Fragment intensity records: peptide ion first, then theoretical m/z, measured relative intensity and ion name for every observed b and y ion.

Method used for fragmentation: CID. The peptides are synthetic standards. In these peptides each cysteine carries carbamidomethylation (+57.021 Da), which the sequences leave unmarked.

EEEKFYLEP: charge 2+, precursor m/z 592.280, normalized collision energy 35
245.113|160 (y2),
259.092|40 (b2),
358.197|120 (y3),
388.135|40 (b3),
413.685|40 (b6^2+),
463.237|60 (y7^2+),
470.227|100 (b7^2+),
516.230|140 (b4),
521.261|180 (y4),
527.758|180 (y8^2+),
534.748|480 (b8^2+),
668.329|60 (y5),
796.424|60 (y6),
826.362|180 (b6),
925.467|100 (y7),
939.446|180 (b7),
1068.488|1000 (b8)

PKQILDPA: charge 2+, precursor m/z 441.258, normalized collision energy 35
187.108|770 (y2),
226.155|60 (b2),
302.135|400 (y3),
348.208|40 (b6^2+),
354.214|40 (b3),
396.734|110 (b7^2+),
415.219|50 (y4),
467.298|130 (b4),
528.303|20 (y5),
580.382|450 (b5),
656.361|50 (y6),
695.409|1000 (b6),
784.456|20 (y7)

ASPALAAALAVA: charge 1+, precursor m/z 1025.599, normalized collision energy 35
653.362|30 (b8),
766.446|120 (b9),
837.483|410 (b10),
936.551|1000 (b11)

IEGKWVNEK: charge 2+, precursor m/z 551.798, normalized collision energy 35
243.134|140 (b2),
276.155|20 (y2),
300.155|30 (b3),
390.198|110 (y3),
402.224|20 (y6^2+),
428.250|40 (b4),
430.735|1000 (y7^2+),
478.745|10 (b8^2+),
489.267|140 (y4),
495.256|340 (y8^2+),
614.330|60 (b5),
675.346|570 (y5),
713.398|80 (b6),
803.441|50 (y6),
827.441|40 (b7),
860.462|800 (y7),
956.484|90 (b8),
989.505|70 (y8)

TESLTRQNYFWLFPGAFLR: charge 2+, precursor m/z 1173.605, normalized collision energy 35
435.271|10 (y3),
506.309|10 (y4),
563.330|20 (y5),
660.383|250 (y6),
688.362|50 (b6),
770.383|10 (b12^2+),
807.451|170 (y7),
816.421|20 (b7),
907.978|10 (y14^2+),
920.535|110 (y8),
930.464|40 (b8),
958.502|30 (y15^2+),
1015.044|50 (y16^2+),
1058.560|1000 (y17^2+),
1093.527|40 (b9),
1106.615|140 (y9),
1123.081|40 (y18^2+),
1240.596|50 (b10),
1253.683|110 (y10),
1416.746|70 (y11),
1426.675|40 (b11),
1530.789|70 (y12),
1539.759|90 (b12),
1658.848|150 (y13),
1686.828|160 (b13)

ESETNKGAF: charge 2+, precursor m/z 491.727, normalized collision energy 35
166.086|1000 (y1),
217.082|189 (b2),
237.123|113 (y2),
294.145|94 (y3),
319.169|19 (y6^2+),
346.124|76 (b3),
383.690|76 (y7^2+),
409.188|113 (b8^2+),
422.240|245 (y4),
427.206|38 (y8^2+),
447.172|57 (b4),
536.283|283 (y5),
561.215|151 (b5),
637.330|226 (y6),
689.310|38 (b6),
746.332|38 (b7),
766.373|94 (y7),
817.369|321 (b8)